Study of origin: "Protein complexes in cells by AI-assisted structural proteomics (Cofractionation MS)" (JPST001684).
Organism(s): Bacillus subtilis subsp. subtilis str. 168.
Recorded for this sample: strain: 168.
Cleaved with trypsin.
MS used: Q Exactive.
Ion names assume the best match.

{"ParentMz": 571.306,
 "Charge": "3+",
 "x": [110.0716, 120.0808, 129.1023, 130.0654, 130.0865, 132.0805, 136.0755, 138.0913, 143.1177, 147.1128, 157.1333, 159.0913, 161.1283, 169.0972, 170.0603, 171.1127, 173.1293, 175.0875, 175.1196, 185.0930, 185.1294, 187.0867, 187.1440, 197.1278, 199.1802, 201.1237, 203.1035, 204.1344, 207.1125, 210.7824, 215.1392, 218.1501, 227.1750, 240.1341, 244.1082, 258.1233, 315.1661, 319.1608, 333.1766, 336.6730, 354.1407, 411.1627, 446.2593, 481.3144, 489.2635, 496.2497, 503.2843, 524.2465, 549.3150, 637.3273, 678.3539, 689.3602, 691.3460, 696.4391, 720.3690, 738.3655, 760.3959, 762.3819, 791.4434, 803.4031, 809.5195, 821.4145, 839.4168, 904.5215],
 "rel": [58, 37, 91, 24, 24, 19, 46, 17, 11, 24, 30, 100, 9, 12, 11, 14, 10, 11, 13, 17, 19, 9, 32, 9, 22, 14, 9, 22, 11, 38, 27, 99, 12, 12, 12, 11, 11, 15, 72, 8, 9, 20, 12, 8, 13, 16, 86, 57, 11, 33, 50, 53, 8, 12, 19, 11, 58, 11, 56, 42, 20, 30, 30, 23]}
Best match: no reliable match
Precursor neutral mass: 1710.896 Da